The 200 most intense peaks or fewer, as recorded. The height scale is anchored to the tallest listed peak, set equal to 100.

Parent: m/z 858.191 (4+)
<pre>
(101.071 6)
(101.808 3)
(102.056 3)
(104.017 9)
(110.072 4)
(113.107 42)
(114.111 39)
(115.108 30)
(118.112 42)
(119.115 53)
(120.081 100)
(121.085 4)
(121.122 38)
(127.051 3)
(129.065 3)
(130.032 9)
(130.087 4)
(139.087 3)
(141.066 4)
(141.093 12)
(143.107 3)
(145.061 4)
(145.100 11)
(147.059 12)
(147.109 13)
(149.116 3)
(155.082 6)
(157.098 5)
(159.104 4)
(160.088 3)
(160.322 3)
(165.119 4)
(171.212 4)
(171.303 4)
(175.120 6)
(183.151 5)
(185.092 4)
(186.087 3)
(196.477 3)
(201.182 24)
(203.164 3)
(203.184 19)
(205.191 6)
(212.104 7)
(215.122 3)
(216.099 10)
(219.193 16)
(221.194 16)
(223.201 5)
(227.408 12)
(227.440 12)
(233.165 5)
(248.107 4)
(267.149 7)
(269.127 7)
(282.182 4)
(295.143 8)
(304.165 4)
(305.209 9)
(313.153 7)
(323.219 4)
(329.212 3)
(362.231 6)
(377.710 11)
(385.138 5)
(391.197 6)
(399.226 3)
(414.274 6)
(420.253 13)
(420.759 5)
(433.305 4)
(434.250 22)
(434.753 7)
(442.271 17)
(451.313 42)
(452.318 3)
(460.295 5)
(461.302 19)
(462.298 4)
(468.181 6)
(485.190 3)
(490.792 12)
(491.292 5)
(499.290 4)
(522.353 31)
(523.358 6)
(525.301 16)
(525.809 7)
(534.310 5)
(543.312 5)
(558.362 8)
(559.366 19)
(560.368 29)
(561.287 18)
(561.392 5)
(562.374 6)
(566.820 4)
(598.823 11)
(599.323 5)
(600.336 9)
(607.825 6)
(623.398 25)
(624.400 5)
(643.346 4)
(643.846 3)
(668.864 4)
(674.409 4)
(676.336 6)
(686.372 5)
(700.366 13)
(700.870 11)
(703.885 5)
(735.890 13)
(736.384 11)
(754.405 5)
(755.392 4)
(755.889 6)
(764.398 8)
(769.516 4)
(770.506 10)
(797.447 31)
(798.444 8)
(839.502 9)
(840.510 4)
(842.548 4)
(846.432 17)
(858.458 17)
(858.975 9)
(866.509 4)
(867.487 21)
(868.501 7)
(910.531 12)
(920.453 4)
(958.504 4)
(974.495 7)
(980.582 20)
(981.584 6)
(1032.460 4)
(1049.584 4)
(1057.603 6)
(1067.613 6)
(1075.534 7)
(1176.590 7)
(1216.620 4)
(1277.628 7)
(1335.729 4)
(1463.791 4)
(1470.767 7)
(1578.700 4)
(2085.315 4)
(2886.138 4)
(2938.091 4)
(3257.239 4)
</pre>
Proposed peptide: (itraq8)-HTGPGILSM(ox)ANAGPNTNGSQFFIC(pam)TAK(itraq8) (75%)
Precursor neutral mass: 3428.735 Da
Fragment ions:
101.07 → imm(Q)
110.07 → imm(H)
113.11 → reporter ion
114.11 → reporter ion
115.11 → reporter ion
118.11 → reporter ion
119.12 → reporter ion
121.12 → reporter ion
127.05 → int GS-H2O
129.07 → int AG
145.06 → int GS
155.08 → int GP
186.09 → int AN
212.10 → int PN
216.10 → int NT
267.15 → int FF-CO
295.14 → int FF
305.21 → cleaved tag
377.71 → b5²⁺
399.23 → y4²⁺
414.27 → a1
433.31 → y1-H2O
434.25 → b6²⁺
434.75 → b6²⁺ isotope
442.27 → b1
451.31 → y1
452.32 → y1 isotope
490.79 → b7²⁺
491.29 → b7²⁺ isotope
522.35 → y2
523.36 → y2 isotope
525.30 → b2-H2O
534.31 → b8²⁺
543.31 → b2
598.82 → b9-H2O²⁺
599.32 → b9-H2O²⁺ isotope
600.34 → b3
607.83 → b9²⁺
623.40 → y3
624.40 → y3 isotope
643.35 → b10²⁺
643.85 → b10²⁺ isotope
700.37 → b11²⁺
700.87 → b11²⁺ isotope
735.89 → b12²⁺
754.41 → b5
755.39 → b13-H2O²⁺
755.89 → b13-NH3²⁺
764.40 → b13²⁺
797.45 → y4
798.44 → y4 isotope
839.50 → a6
840.51 → a6 isotope
846.43 → y12²⁺
867.49 → b6
910.53 → y5
920.45 → b16²⁺
980.58 → b7
981.58 → b7 isotope
1049.58 → b8-H2O
1057.60 → y6
1067.61 → b8
1335.73 → b11-CH4SO
1463.79 → b13-CH4SO
1470.77 → b12

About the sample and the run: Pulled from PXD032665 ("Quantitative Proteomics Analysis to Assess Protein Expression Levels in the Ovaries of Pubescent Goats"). Taxonomy: Capra hircus. The proteins were cleaved with trypsin. Spectra were acquired on Q Exactive HF.